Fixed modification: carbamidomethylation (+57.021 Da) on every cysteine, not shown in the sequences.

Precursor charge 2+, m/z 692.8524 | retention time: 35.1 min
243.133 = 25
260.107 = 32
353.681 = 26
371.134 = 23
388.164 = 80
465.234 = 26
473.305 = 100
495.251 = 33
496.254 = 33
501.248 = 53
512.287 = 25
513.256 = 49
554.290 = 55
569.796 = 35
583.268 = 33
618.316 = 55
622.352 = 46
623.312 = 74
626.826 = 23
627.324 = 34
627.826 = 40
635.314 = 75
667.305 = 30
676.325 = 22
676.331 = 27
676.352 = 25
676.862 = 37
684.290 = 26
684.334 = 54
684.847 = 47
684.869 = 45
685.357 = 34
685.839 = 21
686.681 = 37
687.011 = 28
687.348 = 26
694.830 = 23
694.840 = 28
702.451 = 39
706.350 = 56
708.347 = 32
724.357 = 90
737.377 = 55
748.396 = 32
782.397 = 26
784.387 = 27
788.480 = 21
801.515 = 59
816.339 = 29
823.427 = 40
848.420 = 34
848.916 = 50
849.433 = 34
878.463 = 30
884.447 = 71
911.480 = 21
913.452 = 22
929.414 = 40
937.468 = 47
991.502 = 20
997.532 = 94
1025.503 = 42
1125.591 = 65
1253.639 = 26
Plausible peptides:
1. MQQLFDYQIAK - 90%
Modified residues: none | Molecular formula: C63H97N15O18S | Intensity explained: 30% | Neutral mass: 1383.690 Da | Order taken from the database: Y7-K11
Annotated peaks:
622.352	y5
737.377	y6
884.447	y7
997.532	y8
1125.591	y9
1253.639	y10
627.324	y10++
260.107	b2
388.164	b3
501.248	b4
554.290	y9-H2O++
618.316	y10-H2O++
371.134	b3-NH3
684.334	precursor-NH3++
627.826	y10++ 13C

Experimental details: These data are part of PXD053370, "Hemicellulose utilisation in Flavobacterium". organism=Flavobacterium sp. F52. Cultures harvested at mid-late growth, lysed by boiling in LDS buffer, single SDS-PAGE gel band excised, reduced/alkylated, trypsin digested; nanoLC-ESI-MS/MS on Orbitrap Fusion, 60 min gradient, 25 cm column; MaxQuant LFQ. Sample details: material: whole cells; medium: minimal A medium with glucose. Peptides were generated by digestion with trypsin. Instrument of acquisition: Orbitrap Fusion.